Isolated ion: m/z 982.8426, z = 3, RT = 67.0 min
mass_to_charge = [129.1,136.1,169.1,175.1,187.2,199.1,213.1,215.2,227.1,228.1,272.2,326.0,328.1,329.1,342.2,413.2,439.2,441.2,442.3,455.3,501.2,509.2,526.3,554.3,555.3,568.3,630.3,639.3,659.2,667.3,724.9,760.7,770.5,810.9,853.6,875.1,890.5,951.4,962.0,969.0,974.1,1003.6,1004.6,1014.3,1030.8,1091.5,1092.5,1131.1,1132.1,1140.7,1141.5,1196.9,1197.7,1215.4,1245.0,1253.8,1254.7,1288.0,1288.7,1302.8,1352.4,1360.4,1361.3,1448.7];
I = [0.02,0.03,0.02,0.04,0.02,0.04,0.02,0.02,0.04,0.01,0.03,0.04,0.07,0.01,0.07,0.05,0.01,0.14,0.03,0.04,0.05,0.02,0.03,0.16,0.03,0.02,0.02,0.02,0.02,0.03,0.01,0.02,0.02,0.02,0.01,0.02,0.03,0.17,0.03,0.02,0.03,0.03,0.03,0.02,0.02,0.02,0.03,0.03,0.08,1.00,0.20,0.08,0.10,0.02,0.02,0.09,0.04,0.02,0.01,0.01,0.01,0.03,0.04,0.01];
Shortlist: not identified
Neutral mass: 2945.506 Da

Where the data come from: The protease here was trypsin. How were the spectra acquired? On Orbitrap Fusion, using HCD. MS2 resolution: low (0.5 m/z tolerance).